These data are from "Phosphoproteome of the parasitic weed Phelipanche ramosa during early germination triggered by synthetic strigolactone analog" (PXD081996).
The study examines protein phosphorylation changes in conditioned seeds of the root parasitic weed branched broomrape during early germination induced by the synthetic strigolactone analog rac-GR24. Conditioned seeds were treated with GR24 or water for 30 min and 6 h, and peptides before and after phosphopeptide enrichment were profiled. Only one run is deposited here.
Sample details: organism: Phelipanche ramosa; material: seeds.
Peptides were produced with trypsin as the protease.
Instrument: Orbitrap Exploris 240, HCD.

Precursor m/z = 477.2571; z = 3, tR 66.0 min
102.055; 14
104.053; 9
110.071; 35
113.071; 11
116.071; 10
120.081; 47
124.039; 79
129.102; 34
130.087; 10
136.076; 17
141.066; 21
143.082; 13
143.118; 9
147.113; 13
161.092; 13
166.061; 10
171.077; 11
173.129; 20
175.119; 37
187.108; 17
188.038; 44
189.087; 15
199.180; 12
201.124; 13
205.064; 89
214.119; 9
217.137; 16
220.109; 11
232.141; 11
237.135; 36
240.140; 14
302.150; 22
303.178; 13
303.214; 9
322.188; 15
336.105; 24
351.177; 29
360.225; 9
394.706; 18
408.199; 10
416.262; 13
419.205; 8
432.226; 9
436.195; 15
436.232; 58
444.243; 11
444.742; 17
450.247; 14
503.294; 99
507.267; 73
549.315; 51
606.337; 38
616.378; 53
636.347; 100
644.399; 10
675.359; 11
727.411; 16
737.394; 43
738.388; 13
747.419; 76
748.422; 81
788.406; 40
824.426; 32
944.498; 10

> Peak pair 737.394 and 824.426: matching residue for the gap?
The spacing of 87.032 matches serine (S), whose residue mass is 87.032.

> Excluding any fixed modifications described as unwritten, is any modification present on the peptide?
No, none.

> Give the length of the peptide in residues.
Its length is 13 residues.

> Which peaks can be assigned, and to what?
| m/z | ion |
|---|---|
| 175.119 | y1 +R |
| 322.188 | y2 +F |
| 436.232 | y3 +N |
| 549.315 | y4 +L |
| 636.347 | y5 +S |
| 737.394 | y6 +T |
| 824.426 | y7 +S |
| 237.135 | b2 +VH |
| 351.177 | b3 +N |
| 450.247 | b4 +V |
| 507.267 | b5 +G |
| 606.337 | b6 +V |
| 419.205 | y3-NH3 |
| 675.359 | b7-H2O |
| 432.226 | b9-H2O 2+ |
| 408.199 | internal HNVG |
| 110.071 | immonium H |
| 120.081 | immonium F |

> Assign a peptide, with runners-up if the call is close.
VHNVGVSTSLNFR
Confidence: 0.99

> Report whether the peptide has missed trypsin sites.
None.

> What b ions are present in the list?
b2, b3, b4, b5 and b6.